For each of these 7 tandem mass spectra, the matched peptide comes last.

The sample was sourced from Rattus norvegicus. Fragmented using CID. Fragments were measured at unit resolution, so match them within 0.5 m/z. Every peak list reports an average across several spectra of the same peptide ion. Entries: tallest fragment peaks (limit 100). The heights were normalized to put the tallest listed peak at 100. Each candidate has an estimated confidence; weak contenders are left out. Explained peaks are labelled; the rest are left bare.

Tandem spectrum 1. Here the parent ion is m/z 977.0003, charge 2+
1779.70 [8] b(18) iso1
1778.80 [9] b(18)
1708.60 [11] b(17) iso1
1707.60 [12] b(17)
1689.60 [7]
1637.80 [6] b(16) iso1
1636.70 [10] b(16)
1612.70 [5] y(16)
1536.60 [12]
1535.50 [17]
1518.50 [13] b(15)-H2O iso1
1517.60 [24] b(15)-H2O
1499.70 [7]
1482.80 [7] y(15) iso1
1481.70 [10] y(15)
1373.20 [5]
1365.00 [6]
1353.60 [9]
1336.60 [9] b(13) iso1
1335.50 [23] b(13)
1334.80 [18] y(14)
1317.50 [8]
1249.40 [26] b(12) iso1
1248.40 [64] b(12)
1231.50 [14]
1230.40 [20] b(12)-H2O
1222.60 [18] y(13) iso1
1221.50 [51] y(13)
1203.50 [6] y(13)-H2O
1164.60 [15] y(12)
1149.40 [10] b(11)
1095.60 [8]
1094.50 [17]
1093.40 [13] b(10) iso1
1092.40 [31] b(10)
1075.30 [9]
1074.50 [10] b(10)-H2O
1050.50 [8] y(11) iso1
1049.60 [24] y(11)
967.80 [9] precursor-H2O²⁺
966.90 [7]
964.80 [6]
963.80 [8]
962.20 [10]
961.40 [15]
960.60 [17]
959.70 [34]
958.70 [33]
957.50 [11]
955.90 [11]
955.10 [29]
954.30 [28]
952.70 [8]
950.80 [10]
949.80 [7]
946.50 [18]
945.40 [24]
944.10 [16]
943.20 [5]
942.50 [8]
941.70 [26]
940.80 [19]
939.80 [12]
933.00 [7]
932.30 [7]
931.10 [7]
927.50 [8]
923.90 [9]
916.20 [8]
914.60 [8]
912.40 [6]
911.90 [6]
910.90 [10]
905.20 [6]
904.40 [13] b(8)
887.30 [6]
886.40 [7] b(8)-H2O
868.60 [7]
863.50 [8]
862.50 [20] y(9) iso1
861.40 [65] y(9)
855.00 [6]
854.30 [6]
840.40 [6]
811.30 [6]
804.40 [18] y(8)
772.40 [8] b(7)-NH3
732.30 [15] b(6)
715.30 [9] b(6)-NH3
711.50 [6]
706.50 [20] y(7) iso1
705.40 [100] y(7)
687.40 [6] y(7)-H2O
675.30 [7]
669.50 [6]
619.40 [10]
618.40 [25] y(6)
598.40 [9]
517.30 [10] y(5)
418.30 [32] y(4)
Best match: NIIMFLGDGMGVSTVTAAR
Confidence in the match: 99%
Calculated monoisotopic mass: 1951.9860 Da | Protein: Alkaline phosphatase, tissue-nonspecific isozyme (Alpl, P08289)

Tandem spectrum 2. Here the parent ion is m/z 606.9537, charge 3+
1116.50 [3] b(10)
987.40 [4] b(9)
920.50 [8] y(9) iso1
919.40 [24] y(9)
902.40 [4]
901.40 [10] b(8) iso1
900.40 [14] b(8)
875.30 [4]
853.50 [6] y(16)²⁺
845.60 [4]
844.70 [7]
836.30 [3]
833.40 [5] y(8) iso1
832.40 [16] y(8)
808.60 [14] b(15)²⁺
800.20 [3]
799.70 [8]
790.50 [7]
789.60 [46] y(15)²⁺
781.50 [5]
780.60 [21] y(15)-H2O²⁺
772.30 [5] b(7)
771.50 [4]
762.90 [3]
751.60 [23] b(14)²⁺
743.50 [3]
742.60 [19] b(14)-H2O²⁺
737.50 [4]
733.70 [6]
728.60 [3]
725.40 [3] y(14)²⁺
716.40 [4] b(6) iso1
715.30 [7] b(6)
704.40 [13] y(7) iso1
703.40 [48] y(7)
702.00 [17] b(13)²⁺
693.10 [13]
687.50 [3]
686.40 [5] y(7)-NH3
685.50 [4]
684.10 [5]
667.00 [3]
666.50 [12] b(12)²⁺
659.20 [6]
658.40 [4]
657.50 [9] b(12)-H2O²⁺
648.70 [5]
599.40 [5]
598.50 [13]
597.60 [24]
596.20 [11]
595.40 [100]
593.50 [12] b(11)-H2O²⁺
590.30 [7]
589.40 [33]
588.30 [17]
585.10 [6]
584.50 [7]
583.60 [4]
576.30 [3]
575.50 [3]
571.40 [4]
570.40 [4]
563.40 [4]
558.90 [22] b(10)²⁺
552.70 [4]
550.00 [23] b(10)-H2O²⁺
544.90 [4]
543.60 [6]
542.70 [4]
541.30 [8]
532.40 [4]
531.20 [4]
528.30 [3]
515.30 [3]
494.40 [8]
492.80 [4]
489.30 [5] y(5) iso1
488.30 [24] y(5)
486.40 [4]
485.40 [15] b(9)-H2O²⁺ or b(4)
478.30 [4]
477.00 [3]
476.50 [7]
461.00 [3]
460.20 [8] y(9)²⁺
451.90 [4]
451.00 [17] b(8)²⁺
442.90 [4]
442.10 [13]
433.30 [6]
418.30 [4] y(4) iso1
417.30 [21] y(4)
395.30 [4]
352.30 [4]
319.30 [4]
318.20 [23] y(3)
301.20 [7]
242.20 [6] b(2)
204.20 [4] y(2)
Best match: IQKDDDGQSESQAVNGK
Confidence in the match: 99%
Calculated monoisotopic mass: 1817.8391 Da | Protein: Chromogranin-A (Chga, P10354)

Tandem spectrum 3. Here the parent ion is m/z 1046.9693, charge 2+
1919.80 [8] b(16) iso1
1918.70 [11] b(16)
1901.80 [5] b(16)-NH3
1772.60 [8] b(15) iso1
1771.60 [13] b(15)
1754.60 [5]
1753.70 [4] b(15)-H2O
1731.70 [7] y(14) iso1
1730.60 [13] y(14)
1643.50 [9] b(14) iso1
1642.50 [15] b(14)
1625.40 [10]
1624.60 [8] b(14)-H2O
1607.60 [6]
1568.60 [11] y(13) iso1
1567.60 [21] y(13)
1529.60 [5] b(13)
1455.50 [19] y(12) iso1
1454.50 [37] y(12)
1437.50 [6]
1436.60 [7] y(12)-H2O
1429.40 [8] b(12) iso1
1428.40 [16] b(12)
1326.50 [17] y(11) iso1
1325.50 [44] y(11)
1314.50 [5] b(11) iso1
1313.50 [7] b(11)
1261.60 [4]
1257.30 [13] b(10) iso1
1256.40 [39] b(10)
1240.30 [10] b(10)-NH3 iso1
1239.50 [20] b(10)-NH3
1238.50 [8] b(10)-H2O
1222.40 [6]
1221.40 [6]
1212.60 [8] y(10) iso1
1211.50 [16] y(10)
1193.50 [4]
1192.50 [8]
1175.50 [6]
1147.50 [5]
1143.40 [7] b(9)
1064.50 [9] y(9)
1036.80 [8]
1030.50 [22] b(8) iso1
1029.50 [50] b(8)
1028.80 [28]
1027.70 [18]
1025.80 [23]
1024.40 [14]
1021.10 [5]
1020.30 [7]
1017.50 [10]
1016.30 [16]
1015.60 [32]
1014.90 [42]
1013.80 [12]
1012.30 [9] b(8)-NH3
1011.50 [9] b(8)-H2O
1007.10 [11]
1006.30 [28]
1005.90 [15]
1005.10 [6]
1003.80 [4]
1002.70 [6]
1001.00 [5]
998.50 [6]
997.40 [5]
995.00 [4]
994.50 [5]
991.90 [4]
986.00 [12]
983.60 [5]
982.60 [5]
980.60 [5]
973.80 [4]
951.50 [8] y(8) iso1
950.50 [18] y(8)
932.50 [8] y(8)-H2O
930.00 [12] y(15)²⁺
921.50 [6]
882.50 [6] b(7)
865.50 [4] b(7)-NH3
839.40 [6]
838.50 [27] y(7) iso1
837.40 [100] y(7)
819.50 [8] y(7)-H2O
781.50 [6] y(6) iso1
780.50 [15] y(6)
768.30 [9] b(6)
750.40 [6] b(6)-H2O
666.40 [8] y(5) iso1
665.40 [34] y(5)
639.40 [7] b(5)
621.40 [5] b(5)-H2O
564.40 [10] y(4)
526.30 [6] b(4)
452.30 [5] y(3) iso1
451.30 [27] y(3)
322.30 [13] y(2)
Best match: M(ox)SQYLENM(ox)NIGDTIEFR
Confidence in the match: 99%
Calculated monoisotopic mass: 2091.9241 Da | Protein: NADH-cytochrome b5 reductase 3 (Cyb5r3, P20070)

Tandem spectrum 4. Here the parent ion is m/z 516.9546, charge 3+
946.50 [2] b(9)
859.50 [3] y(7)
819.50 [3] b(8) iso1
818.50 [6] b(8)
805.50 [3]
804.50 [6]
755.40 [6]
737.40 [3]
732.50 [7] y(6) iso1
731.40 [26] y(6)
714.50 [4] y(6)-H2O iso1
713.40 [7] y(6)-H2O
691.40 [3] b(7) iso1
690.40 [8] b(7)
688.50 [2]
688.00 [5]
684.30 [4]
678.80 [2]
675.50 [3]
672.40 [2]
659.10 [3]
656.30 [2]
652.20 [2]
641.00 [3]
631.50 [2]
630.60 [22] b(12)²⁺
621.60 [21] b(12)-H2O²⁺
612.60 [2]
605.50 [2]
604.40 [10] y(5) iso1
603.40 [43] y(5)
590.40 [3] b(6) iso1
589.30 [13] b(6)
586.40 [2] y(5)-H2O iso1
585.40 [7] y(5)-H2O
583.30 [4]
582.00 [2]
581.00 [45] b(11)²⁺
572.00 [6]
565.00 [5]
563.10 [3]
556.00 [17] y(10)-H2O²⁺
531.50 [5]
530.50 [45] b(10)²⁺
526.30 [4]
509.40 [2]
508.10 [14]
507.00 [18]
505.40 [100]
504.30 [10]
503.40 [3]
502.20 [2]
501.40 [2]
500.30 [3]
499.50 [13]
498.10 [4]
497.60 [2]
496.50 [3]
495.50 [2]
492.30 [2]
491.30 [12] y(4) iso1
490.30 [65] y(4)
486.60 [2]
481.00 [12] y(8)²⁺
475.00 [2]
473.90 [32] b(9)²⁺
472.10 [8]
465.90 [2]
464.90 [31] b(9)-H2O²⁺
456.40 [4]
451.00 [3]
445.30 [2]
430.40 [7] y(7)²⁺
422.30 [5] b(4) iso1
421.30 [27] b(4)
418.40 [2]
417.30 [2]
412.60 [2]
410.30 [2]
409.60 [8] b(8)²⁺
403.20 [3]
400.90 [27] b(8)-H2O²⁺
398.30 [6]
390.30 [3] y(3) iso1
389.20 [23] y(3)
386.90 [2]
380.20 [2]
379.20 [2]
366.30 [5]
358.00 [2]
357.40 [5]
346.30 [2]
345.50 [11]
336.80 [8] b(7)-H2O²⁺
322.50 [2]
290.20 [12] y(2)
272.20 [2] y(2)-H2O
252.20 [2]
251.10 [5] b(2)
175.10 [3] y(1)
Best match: HLAVPATQQLTVDR
Confidence in the match: 99%
Calculated monoisotopic mass: 1547.8420 Da | Protein: Nidogen-2 (Nid2, B5DFC9)

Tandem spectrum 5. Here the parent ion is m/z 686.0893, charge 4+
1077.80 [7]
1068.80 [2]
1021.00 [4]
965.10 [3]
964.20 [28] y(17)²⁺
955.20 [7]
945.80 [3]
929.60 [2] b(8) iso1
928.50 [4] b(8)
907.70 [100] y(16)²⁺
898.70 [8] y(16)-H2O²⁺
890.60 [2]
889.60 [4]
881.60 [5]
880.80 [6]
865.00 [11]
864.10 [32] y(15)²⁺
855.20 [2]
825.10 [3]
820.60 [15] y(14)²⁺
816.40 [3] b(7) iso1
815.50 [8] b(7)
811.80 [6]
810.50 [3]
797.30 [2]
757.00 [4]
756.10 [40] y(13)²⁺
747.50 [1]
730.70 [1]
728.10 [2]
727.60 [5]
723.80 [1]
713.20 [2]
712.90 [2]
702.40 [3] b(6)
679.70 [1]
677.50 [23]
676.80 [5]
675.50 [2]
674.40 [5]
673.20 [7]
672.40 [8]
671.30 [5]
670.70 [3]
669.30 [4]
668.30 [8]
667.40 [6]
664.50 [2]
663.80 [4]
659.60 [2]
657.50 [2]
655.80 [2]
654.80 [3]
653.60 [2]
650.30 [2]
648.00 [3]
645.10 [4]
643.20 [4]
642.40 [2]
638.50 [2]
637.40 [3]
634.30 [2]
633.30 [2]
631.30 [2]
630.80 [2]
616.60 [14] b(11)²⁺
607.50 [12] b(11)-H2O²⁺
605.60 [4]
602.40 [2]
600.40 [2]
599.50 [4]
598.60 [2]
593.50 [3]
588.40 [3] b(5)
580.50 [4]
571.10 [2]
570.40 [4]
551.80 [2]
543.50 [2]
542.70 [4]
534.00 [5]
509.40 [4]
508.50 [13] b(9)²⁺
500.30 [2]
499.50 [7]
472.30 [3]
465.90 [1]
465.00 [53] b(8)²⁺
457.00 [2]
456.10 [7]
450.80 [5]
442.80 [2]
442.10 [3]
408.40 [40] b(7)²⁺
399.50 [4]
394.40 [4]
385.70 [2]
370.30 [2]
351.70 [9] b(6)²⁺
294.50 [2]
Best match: HLHSLNLLSSEGSGYEHDINFLMK
Confidence in the match: 99%
Calculated monoisotopic mass: 2740.3279 Da | Protein: Angiotensin-converting enzyme (Ace, P47820)

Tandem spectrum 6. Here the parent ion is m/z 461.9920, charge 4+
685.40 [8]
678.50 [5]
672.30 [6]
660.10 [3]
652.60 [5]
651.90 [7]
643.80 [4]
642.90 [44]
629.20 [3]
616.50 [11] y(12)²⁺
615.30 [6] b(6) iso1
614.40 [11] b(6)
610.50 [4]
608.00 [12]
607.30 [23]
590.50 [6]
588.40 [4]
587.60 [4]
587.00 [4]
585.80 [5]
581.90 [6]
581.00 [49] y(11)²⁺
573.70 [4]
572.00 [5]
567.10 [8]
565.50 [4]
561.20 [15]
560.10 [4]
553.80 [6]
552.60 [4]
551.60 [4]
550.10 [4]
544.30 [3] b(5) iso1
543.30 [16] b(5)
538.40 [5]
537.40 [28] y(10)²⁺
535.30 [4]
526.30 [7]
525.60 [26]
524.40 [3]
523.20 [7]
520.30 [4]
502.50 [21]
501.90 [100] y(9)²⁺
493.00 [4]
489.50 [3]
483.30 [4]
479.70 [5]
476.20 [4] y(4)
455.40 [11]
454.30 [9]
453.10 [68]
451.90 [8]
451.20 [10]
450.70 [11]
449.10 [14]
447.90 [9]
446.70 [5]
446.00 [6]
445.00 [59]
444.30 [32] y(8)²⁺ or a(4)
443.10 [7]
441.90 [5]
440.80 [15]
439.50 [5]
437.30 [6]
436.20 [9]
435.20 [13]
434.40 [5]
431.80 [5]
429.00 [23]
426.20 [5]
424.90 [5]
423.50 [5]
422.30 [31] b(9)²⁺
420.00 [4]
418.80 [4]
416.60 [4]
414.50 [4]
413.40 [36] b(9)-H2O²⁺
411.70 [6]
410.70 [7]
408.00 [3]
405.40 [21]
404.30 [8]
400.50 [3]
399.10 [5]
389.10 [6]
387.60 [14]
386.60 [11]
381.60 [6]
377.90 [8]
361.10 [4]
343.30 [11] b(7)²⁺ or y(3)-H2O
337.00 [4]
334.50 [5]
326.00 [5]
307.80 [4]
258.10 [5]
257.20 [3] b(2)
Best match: KQQSAAASADSKPVDVSR
Confidence in the match: 99%
Calculated monoisotopic mass: 1843.9388 Da

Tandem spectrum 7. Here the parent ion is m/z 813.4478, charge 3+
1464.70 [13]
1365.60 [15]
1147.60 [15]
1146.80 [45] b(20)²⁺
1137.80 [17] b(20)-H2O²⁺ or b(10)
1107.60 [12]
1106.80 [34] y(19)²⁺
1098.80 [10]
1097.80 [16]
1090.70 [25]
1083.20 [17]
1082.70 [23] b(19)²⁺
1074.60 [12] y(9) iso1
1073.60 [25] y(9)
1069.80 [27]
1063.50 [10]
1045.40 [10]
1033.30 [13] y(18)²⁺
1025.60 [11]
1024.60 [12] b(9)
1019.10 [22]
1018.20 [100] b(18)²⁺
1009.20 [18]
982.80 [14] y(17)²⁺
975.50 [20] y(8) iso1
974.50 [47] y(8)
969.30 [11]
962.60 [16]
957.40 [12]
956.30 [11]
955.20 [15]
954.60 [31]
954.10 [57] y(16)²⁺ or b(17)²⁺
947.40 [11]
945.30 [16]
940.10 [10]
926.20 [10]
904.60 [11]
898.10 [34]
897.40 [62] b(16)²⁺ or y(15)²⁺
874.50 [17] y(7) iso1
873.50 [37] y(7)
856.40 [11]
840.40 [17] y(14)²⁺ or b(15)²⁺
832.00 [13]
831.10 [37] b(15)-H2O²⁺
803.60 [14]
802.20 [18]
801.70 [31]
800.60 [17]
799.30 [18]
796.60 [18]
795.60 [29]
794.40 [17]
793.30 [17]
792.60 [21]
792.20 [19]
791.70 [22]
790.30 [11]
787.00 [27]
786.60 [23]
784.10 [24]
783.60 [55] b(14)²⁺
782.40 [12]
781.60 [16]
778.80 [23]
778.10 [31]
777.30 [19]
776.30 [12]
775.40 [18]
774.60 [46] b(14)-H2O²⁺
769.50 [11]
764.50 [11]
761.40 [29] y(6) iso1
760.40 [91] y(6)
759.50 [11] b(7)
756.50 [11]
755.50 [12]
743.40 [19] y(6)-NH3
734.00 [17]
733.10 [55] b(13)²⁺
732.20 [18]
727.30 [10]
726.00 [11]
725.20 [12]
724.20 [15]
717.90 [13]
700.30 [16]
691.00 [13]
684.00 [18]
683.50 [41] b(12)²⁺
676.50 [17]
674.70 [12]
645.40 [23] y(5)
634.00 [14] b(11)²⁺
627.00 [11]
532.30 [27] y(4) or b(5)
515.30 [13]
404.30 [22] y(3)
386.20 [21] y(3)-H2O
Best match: ILFTGNLQHLEVVTLDIQEQK
Confidence in the match: 99%
Calculated monoisotopic mass: 2437.3217 Da | Protein: Low-density lipoprotein receptor-related protein 2 (Lrp2, P98158)